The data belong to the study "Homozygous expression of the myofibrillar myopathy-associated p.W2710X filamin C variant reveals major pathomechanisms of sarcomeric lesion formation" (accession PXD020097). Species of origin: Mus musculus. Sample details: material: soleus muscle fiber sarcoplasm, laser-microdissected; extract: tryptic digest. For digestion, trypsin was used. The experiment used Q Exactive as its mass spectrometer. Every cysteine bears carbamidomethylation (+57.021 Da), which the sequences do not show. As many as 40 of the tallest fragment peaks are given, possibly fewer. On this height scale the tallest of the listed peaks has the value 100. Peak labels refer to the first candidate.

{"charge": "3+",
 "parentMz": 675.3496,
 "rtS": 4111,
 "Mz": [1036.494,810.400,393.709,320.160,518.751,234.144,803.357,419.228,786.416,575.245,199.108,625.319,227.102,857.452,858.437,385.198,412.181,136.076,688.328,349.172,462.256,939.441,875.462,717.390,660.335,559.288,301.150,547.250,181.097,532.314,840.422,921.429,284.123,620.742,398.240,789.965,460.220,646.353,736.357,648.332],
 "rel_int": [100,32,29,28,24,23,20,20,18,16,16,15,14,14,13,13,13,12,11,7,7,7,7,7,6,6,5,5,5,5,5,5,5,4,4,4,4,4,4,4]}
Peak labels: immonium Y at 136.076, int(PE-CO) at 199.108, int(PE) at 227.102, y(2) at 234.144, int(PEG) at 284.123, b(2) at 320.160, y(3) at 349.172, b(7)-H2O²⁺ at 393.709, int(VLNA) at 398.240, int(PEGQ) at 412.181, b(3) at 419.228, y(4) at 462.256, y(9)²⁺ at 518.751, b(4) at 532.314, int(PEGQY) at 575.245, y(5) at 625.319, b(5) at 646.353, int(PEGQYI) at 688.328, b(6) at 717.390, y(6)-NH3 at 736.357, b(7)-H2O at 786.416, y(7) at 810.400, b(8)-H2O at 857.452, b(8)-NH3 at 858.437, b(8) at 875.462, y(8)-H2O at 921.429, y(8) at 939.441, y(9) at 1036.494
Leading candidate: YK[Formyl]VLNASAIPEGQYIDSK
P(correct): 0.50
Runners-up: [Formyl]-YKVLNASAIPEGQYIDSK - 0.35
Protein: Myosin-2 (Myh2, G3UW82); Residues: 729-746; Taxon: Mus musculus; Observed mass: 2023.027 Da